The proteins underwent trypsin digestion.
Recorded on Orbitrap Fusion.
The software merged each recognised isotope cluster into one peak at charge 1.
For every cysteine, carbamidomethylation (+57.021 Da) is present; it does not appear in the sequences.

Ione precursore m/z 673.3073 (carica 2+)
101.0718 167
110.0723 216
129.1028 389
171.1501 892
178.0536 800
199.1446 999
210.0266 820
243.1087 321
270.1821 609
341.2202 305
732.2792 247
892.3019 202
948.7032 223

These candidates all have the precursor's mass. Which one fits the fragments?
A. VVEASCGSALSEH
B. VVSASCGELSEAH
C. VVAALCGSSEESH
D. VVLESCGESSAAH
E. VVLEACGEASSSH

VVAALCGSSEESH (C).

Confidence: almost certain, 99%
Labelled peaks: 199.1446 b2+; 171.1501 a2+; 270.1821 b3+; 243.1087 y2+; 341.2202 b4+; 732.2792 y7+; 110.0723 Imm-H; 892.3019 y8+